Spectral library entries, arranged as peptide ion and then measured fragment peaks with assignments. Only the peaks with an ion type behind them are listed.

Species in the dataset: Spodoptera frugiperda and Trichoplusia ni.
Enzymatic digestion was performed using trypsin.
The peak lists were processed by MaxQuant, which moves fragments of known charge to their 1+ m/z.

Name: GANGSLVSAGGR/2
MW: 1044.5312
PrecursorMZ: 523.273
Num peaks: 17
129.07 47 b_2
172.07 54 internal-NG
175.12 41 y_1
241.09 49 internal-NGS-H2O
243.11 48 b_3
259.10 40 internal-NGS
289.16 54 y_3
360.20 111 y_4
447.23 929 y_5
483.22 39 b_6-NH3
528.29 46 y_6-H2O
546.30 999 y_6
659.39 658 y_7
746.41 405 y_8
803.44 531 y_9
900.45 43 y_10-NH3
917.48 91 y_10
Match probability: 99%

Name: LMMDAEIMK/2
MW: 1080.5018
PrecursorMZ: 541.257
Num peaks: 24
129.10 17 y_1-H2O
130.09 14 y_1-NH3
147.11 42 y_1
201.09 24 internal-AE
217.14 557 a_2
245.13 150 b_2
247.07 23 internal-MD
260.14 12 y_2-H2O
278.15 119 y_2
314.17 43 internal-AEI
316.11 74 internal-DAE
318.11 42 internal-MDA
378.12 22 internal-MMD
391.24 95 y_3
429.20 67 internal-DAEI
447.15 186 internal-MDAE
449.15 12 internal-MMDA
520.28 36 y_4
591.32 162 y_5
691.28 53 b_6
706.34 277 y_6
819.38 16 y_7-H2O
837.39 999 y_7
968.43 371 y_8
Match probability: 99%